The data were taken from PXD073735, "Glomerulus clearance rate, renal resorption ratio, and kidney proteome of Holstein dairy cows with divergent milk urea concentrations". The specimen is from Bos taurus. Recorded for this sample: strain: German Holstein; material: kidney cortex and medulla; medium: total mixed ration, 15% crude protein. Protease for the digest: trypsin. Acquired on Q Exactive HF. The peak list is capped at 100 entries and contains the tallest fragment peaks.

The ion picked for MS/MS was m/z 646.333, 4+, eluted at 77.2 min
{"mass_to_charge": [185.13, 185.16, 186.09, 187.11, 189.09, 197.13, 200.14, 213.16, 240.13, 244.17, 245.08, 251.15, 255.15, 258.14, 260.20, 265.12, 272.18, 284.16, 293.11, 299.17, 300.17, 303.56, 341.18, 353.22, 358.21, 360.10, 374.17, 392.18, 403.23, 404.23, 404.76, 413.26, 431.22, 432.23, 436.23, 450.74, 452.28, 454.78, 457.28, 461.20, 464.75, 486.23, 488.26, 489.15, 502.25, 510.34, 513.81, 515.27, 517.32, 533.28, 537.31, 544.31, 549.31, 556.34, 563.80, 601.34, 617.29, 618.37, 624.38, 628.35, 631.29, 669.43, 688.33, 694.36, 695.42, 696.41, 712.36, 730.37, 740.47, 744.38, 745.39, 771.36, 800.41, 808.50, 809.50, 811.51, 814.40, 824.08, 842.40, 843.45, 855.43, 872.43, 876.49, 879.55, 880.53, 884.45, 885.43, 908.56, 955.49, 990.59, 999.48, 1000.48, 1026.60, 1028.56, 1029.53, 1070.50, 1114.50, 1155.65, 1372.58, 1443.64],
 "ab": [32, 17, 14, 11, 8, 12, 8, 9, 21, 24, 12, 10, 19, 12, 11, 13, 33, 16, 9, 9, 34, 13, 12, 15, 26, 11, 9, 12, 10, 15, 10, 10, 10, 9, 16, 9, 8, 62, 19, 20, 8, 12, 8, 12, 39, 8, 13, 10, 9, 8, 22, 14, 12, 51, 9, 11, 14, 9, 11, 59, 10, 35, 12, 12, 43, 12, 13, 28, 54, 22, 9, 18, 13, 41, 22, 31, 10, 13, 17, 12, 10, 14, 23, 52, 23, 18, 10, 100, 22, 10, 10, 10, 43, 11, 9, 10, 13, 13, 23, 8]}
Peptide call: LADVDRDGLLDDEEFALANHLIK
Posterior probability: 99%
Mods: none; Formula: C113H180N30O39; Explained intensity: 18%; Bonds covered: 11 of 22; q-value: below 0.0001; Protein match: EH domain-containing protein 1 (EHD1, Q5E9R3); Position in protein: 487-509; Organism: Bos taurus
Fragment matches: b2 at 185.13; y2 at 260.20; y7++ at 404.76; y4 at 510.34; y9++ at 513.81; y5 at 624.38; y6 at 695.42; y7 at 808.50; a8 at 814.40; b8 at 842.40; y8 at 879.55; b9 at 955.49; y9 at 1026.60; y10 at 1155.65
Likely also present: WLISTELGQPAAIVVNPK, charge 3, m/z 646.03; its peaks: y2 at 244.17; b2 at 300.17; y3 at 358.21; b3 at 413.26; y4 at 457.28; y5 at 556.34; y6 at 669.43; b6 at 730.37; y7 at 740.47; y8 at 811.51; y9 at 908.56